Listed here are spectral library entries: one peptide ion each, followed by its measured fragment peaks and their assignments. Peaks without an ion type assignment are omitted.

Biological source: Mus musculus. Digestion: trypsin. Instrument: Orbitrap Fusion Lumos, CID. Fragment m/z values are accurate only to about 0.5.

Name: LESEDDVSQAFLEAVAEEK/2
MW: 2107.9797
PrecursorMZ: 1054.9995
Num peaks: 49
405.15 71 y3+
476.21 360 y4+
477.16 89 y4+ 13C
574.30 66 b5+
575.32 154 y5+
646.34 344 y6+
647.33 97 y6+ 13C
671.27 76 b6-H2O+
689.29 86 b6+
760.31 67 a7+
770.35 126 b7-H2O+
775.40 373 y7+
776.33 84 y7+ 13C
788.32 211 b7+
789.33 84 b7+ 13C
888.46 377 y8+
889.48 189 y8+ 13C
934.14 131 y17++
985.28 71 b9-H2O+
1003.35 145 b9+
1004.28 62 b9+ 13C
1035.52 476 y9+
1036.51 319 y9+ 13C
1074.41 103 b10+
1075.42 87 b10+ 13C
1106.55 486 y10+
1107.52 344 y10+ 13C
1203.55 83 b11-H2O+
1221.52 101 b11+
1222.62 95 b11+ 13C
1234.62 187 y11+
1235.60 171 y11+ 13C
1304.59 60 y12-NH3+
1321.67 999 y12+
1322.65 755 y12+ 13C
1334.64 108 b12+
1335.61 95 b12+ 13C
1420.77 229 y13+
1421.73 145 y13+ 13C
1445.60 58 b13-H2O+
1463.65 85 b13+
1534.61 79 b14+
1535.71 185 y14+
1536.73 104 y14+ 13C
1633.73 157 b15+
1634.74 180 b15+ 13C
1650.75 84 y15+
1704.83 78 b16+
1705.76 54 b16+ 13C
Estimated probability: 0.99